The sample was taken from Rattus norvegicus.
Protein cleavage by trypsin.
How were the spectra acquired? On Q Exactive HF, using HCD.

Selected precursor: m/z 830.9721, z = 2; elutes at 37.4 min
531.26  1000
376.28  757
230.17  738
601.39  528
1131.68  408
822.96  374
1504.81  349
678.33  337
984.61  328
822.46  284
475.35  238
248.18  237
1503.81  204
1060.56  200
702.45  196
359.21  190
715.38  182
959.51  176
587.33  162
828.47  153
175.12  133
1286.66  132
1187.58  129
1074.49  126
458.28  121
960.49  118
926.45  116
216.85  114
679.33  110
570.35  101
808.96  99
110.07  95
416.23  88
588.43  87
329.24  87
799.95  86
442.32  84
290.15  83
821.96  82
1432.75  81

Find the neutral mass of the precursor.
The m/z less the proton mass (1.00728), all multiplied by 2, is 1659.930 Da.

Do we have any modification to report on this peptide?
Yes, the peptide bears a TMT 6/10/11-plex tag on the N-terminus and a TMT 6/10/11-plex tag on K10.

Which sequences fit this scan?
1. (+229.16)-EVEQLMTPQK(+229.16), 99%

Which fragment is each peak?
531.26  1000 ?
376.28  757 y1
230.17  738 whole tag
601.39  528 y3
1131.68  408 ?
822.96  374 precursor-NH3^2 13C
1504.81  349 ?
678.33  337 ?
984.61  328 ?
822.46  284 precursor-NH3^2
475.35  238 ?
248.18  237 ?
1503.81  204 ?
1060.56  200 b7
702.45  196 y4
359.21  190 b1
715.38  182 b4
959.51  176 b6
587.33  162 b3
828.47  153 b5
175.12  133 ?
1286.66  132 ?
1187.58  129 ?
1074.49  126 ?
458.28  121 b2
960.49  118 ?
926.45  116 ?
216.85  114 ?
679.33  110 ?
570.35  101 ?
808.96  99 ?
110.07  95 ?
416.23  88 ?
588.43  87 ?
329.24  87 ?
799.95  86 ?
442.32  84 ?
290.15  83 ?
821.96  82 precursor-H2O^2
1432.75  81 ?

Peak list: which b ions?
b1, b2, b3, b4, b5, b6 and b7.

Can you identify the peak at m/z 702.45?
m/z 702.45 is identified as y4, representing the last 4 residues (TPQK), charge 1+.

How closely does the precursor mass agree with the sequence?
Calculation gives m/z 830.9708, hence an error of +1.5 ppm.